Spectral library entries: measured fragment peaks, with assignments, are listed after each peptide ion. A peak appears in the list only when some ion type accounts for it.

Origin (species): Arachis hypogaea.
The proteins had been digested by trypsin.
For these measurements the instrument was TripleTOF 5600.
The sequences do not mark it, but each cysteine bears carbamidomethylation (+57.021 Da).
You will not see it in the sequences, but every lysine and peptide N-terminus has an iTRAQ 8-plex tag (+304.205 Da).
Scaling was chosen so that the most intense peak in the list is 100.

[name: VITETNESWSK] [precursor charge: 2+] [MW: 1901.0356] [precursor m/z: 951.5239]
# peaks
{376.28, 3} a_1
{404.28, 14} b_1
{517.37, 4} b_2
{538.34, 2} y_2
{618.40, 2} b_3
{724.43, 1} y_3
{747.45, 4} b_4
{848.50, 1} b_5
{942.50, 1} prec-H2O 2+
{962.54, 2} b_6
{1091.58, 3} b_7
{1155.59, 2} y_7
{1160.61, 1} b_8-H2O
{1178.59, 1} b_8
{1364.72, 1} b_9
{1385.67, 2} y_9
{1498.77, 5} y_10
{1902.04, 100} prec
Est. probability: 99%

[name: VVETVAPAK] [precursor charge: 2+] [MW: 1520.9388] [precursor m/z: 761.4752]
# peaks
{376.28, 10} a_1
{404.28, 100} b_1
{451.32, 42} y_1
{503.35, 23} b_2
{522.36, 12} y_2
{619.42, 39} y_3
{632.39, 35} b_3
{690.44, 41} y_4
{715.42, 17} b_4-H2O
{733.44, 36} b_4
{789.51, 13} y_5
{832.51, 22} b_5
{890.56, 11} y_6
{1019.62, 18} y_7
{1071.64, 15} b_8
{1118.67, 58} y_8
Est. probability: 99%

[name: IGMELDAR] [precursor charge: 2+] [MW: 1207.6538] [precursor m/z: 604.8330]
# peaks
{112.09, 2} imm(R-NH3)
{158.09, 6} y_1-NH3
{175.12, 16} y_1
{189.07, 2} internal GM
{229.13, 7} y_2-NH3
{246.16, 100} y_2
{305.21, 9} tag ion
{318.11, 3} internal GME
{344.16, 2} y_3-NH3
{361.18, 2} y_3
{390.30, 4} a_1
{418.29, 19} b_1
{474.26, 6} y_4
{475.32, 9} b_2
{735.41, 6} b_4
{791.38, 32} y_7
{848.50, 2} b_5
{963.52, 34} b_6
{1208.66, 99} prec
Est. probability: 99%